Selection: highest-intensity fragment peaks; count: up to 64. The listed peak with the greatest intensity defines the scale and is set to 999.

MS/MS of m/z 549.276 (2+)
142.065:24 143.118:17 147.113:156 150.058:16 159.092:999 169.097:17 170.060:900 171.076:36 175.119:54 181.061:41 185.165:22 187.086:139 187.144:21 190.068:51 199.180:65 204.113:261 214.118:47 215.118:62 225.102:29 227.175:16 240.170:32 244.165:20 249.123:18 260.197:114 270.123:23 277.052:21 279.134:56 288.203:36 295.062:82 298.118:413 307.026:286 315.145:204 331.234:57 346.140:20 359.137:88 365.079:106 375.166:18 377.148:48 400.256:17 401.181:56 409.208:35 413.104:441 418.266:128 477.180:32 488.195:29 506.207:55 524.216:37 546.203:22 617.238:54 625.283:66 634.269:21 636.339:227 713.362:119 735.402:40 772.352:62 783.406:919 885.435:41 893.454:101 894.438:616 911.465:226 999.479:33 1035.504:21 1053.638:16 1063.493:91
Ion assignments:
y1 +K	147.113
y2 +I	260.197
y3 +A	331.234
y4 +S	418.266
y6 +SM	636.339
y7 +F	783.406
y8 +Q	911.465
b2 +WQ	315.145
y4-H2O	400.256
y8-H2O	893.454
y8-NH3	894.438
b2-NH3	298.118
internal SMSA	377.148
Imm-W	159.092
Peptide call: WQFSMSAIK, probability 99%
Molecular formula: C51H76N12O13S; Calculated monoisotopic mass: 1096.5376 Da; Cleavages seen: 7 of 8; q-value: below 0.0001; Protein: Transcription elongation regulator 1 (Tcerg1, Q8CGF7); Residues: 602-610; Observed mass: 1096.537 Da; Order taken from the database: S4-M5

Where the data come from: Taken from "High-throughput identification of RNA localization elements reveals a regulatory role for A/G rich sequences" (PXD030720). Taxonomy: Mus musculus. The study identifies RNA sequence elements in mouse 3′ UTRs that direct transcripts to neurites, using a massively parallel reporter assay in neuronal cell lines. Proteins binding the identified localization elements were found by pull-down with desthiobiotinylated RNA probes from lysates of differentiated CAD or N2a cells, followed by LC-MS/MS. Conditions of this sample: material: RNA pull-down eluate from differentiated neuronal cell lysate; extract: desthiobiotinylated RNA affinity purification. The digestion used trypsin. Measured on Q Exactive HF. The peak lists were processed by MaxQuant, which moves fragments of known charge to their 1+ m/z.